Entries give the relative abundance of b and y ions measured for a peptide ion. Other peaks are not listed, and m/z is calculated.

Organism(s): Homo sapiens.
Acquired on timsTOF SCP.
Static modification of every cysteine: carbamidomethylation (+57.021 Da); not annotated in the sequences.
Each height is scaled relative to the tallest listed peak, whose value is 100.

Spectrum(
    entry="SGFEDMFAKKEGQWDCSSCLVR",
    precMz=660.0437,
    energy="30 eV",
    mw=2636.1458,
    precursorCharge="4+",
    data=[(274.187, 34, "y2"), (292.129, 43, "b3"), (317.671, 89, "y5 2+"), (387.271, 34, "y3"), (421.172, 36, "b4"), (441.202, 52, "y7 2+"), (498.716, 51, "y8 2+"), (536.199, 66, "b5"), (547.302, 56, "y4"), (591.755, 44, "y9 2+"), (634.334, 100, "y5"), (667.239, 29, "b6"), (721.366, 26, "y6"), (728.332, 35, "b13 2+"), (812.864, 85, "y13 2+"), (876.911, 59, "y14 2+"), (881.397, 29, "y7"), (885.345, 27, "b8"), (996.424, 10, "y8"), (1002.417, 32, "b17 2+"), (1108.998, 48, "y18 2+")]
)

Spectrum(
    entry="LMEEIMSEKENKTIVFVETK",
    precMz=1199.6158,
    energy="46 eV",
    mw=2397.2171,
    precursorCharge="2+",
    data=[(248.160, 64, "y2"), (374.174, 74, "b3"), (377.203, 53, "y3"), (476.271, 65, "y4"), (503.217, 100, "b4"), (616.301, 25, "b5"), (623.340, 9, "y5"), (722.408, 54, "y6"), (747.342, 34, "b6"), (834.374, 43, "b7"), (1064.635, 22, "y9")]
)

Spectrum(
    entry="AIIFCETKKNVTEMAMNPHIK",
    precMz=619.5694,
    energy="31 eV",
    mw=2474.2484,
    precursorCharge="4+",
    data=[(247.658, 58, "y4 2+"), (260.197, 22, "y2"), (298.213, 60, "b3"), (397.256, 70, "y3"), (405.718, 74, "y7 2+"), (482.252, 73, "b8 2+"), (494.309, 100, "y4"), (546.299, 49, "b9 2+"), (586.284, 63, "y10 2+"), (603.321, 32, "b10 2+"), (605.312, 46, "b5"), (608.352, 53, "y5"), (739.392, 44, "y6"), (756.887, 50, "y13 2+"), (767.900, 40, "b13 2+"), (810.429, 62, "y7"), (820.934, 38, "y14 2+"), (868.939, 43, "b15 2+"), (935.979, 50, "y16 2+"), (941.470, 32, "y8"), (1015.995, 35, "y17 2+"), (1070.512, 18, "y9"), (1089.529, 39, "y18 2+")]
)

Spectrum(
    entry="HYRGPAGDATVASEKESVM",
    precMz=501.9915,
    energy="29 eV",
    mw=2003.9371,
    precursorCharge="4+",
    data=[(341.675, 31, "b6 2+"), (370.185, 27, "b7 2+"), (427.699, 59, "b8 2+"), (463.217, 100, "b9 2+"), (513.741, 25, "b10 2+"), (514.252, 35, "b4"), (563.275, 25, "b11 2+"), (576.284, 20, "y11 2+"), (593.296, 8, "y5"), (642.310, 42, "b13 2+"), (682.342, 12, "b6"), (706.831, 35, "b14 2+"), (722.339, 17, "y6"), (739.363, 30, "b7"), (809.371, 20, "y7"), (854.390, 23, "b8"), (880.408, 19, "y8"), (925.427, 23, "b9"), (1026.475, 4, "b10"), (1196.581, 12, "b12")]
)

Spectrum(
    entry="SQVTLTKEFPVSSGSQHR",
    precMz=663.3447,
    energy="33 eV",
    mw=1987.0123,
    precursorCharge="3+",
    data=[(216.098, 54, "b2"), (312.178, 25, "y2"), (315.166, 62, "b3"), (336.165, 34, "y6 2+"), (379.681, 28, "y7 2+"), (416.214, 29, "b4"), (440.236, 25, "y3"), (444.245, 73, "b8 2+"), (477.741, 26, "y9 2+"), (527.268, 34, "y4"), (529.298, 14, "b5"), (551.275, 45, "y10 2+"), (566.306, 29, "b10 2+"), (584.290, 27, "y5"), (615.797, 27, "y11 2+"), (630.346, 5, "b6"), (671.322, 50, "y6"), (679.844, 38, "y12 2+"), (730.368, 27, "y13 2+"), (758.354, 100, "y7"), (758.441, 6, "b7"), (786.910, 49, "y14 2+"), (837.434, 27, "y15 2+"), (838.928, 26, "b16 2+"), (857.422, 58, "y8"), (886.968, 29, "y16 2+"), (887.483, 62, "b8"), (907.458, 25, "b17 2+"), (954.475, 60, "y9"), (1034.552, 24, "b9"), (1101.544, 21, "y10"), (1230.586, 11, "y11")]
)

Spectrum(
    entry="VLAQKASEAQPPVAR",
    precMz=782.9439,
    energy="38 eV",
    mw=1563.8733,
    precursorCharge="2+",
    data=[(246.156, 56, "y2"), (412.255, 21, "b4"), (442.277, 50, "y4"), (539.330, 100, "y5"), (611.388, 44, "b6"), (698.420, 42, "b7"), (738.426, 46, "y7"), (867.468, 25, "y8"), (954.500, 26, "y9"), (1025.537, 21, "y10"), (1026.558, 16, "b10")]
)

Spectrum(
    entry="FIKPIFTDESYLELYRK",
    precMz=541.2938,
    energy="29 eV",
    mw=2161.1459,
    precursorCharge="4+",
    data=[(290.184, 87, "y4 2+"), (303.214, 49, "y2"), (411.248, 29, "y6 2+"), (466.277, 92, "y3"), (486.307, 51, "b4"), (536.295, 96, "y8 2+"), (579.361, 94, "y4"), (599.392, 82, "b5"), (600.817, 78, "y9 2+"), (658.330, 100, "y10 2+"), (708.404, 80, "y5"), (746.460, 40, "b6"), (821.488, 53, "y6"), (984.551, 40, "y7")]
)

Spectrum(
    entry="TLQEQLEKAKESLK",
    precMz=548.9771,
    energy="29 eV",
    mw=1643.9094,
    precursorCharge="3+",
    data=[(260.197, 33, "y2"), (343.198, 40, "b3"), (347.229, 28, "y3"), (402.253, 71, "y7 2+"), (523.316, 21, "y9 2+"), (587.346, 33, "y10 2+"), (604.366, 25, "y5"), (651.867, 100, "y11 2+"), (675.404, 80, "y6"), (715.896, 61, "y12 2+"), (772.438, 30, "y13 2+"), (803.499, 29, "y7"), (932.541, 28, "y8"), (1045.625, 7, "y9"), (1173.684, 59, "y10")]
)

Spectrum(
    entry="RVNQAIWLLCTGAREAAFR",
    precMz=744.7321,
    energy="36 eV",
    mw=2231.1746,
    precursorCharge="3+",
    data=[(249.643, 92, "b4 2+"), (256.177, 56, "b2"), (285.161, 60, "b5 2+"), (341.703, 30, "b6 2+"), (370.220, 36, "b3"), (434.743, 59, "b7 2+"), (464.262, 42, "y4"), (498.278, 25, "b4"), (569.315, 60, "b5"), (569.775, 37, "y10 2+"), (593.304, 34, "y5"), (626.317, 42, "y11 2+"), (682.399, 100, "b6"), (682.859, 54, "y12 2+"), (742.396, 29, "b13 2+"), (749.405, 7, "y6"), (820.442, 27, "y7"), (820.446, 30, "b14 2+"), (867.959, 62, "y15 2+"), (868.479, 61, "b7"), (884.967, 36, "b15 2+"), (981.563, 22, "b8"), (989.010, 15, "y17 2+"), (1029.539, 35, "b18 2+"), (1038.544, 18, "y18 2+"), (1094.647, 36, "b9")]
)

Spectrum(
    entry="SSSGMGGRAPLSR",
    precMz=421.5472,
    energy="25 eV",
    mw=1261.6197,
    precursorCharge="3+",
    data=[(262.151, 40, "y2"), (375.235, 40, "y3"), (378.727, 78, "y7 2+"), (407.238, 89, "y8 2+"), (472.288, 71, "y4"), (472.758, 61, "y9 2+"), (501.269, 100, "y10 2+"), (543.325, 31, "y5"), (544.785, 86, "y11 2+"), (588.301, 84, "y12 2+"), (813.469, 30, "y8")]
)

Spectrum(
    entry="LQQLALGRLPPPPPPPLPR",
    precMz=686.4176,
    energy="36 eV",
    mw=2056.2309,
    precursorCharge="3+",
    data=[(242.150, 33, "b2"), (338.711, 43, "y6 2+"), (370.208, 70, "b3"), (435.763, 52, "y8 2+"), (440.772, 45, "b8 2+"), (482.309, 47, "y4"), (483.293, 6, "b4"), (484.290, 70, "y9 2+"), (497.314, 100, "b9 2+"), (532.816, 49, "y10 2+"), (545.840, 75, "b10 2+"), (554.330, 30, "b5"), (579.361, 51, "y5"), (594.367, 47, "b11 2+"), (642.893, 56, "b12 2+"), (667.409, 58, "y12 2+"), (667.414, 34, "b6"), (676.414, 79, "y6"), (695.919, 66, "y13 2+"), (752.462, 37, "y14 2+"), (773.467, 45, "y7"), (787.980, 28, "y15 2+"), (788.472, 34, "b15 2+"), (844.522, 30, "y16 2+"), (870.520, 23, "y8"), (880.536, 45, "b8"), (908.551, 31, "y17 2+"), (967.572, 52, "y9"), (993.620, 30, "b9")]
)